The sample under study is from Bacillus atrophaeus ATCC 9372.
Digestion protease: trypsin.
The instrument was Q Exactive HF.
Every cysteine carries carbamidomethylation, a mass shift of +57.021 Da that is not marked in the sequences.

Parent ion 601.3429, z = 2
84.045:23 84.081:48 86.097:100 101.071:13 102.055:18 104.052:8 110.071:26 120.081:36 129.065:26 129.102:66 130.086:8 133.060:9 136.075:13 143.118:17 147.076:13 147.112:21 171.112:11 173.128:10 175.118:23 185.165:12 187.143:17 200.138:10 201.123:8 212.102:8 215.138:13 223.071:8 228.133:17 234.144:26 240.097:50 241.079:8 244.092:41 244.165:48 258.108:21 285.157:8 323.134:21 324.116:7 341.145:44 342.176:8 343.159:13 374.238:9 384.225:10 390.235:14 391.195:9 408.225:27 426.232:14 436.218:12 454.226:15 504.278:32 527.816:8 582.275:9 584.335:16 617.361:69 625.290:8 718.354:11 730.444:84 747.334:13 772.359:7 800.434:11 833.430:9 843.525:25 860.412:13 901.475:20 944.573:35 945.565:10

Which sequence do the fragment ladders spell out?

Precursor: m/z 601.3429; charge: 2+; neutral mass: 1200.671 Da.

The y series is read from the C-terminus and starts from water plus a proton (19.018):
y1 147.112: +128.094 = K
y2 234.144: +87.032 = S
y 390.235: +156.091 = a gap that may be R, or G + V (this step gives no order)
y 504.278: +114.043 = N
y 617.361: +113.083 = L/I
y 730.444: +113.083 = L/I
y 843.525: +113.081 = L/I
y 944.573: +101.048 = T
From the final y ion to the whole peptide (MH+): 257.11 = a gap that may be A + W, or E + Q (this step gives no order)

From these steps alone: <gap 257.11>TLLLN<gap 156.091>SK. I and L are not distinguished.

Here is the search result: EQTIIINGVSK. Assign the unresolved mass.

257.11 = EQ (calculated 257.101)
156.091 = GV (calculated 156.090)
Its calculated mass is 1200.671 Da, and the precursor gives 1200.671.

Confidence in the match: very high, 99%
Identified fragments: imm(E-H2O) (84.045), imm(K-NH3) (84.081), imm(L/I) (86.097), imm(Q) (101.071), a(1) (102.055), y(1)-H2O (129.102), y(1)-NH3 (130.086), y(1) (147.112), internal-TI-CO (187.143), internal-IN-CO (200.138), internal-TI (215.138), internal-IN (228.133), y(2) (234.144), b(2)-H2O (240.097), b(2)-NH3 (241.079), b(2) (258.108), internal-ING (285.157), b(3)-H2O (341.145), internal-INGV (384.225), y(4) (390.235), b(4)-H2O (454.226), y(5) (504.278), y(10)-H2O++ (527.816), y(6) (617.361), y(7) (730.444), y(8) (843.525), y(9) (944.573)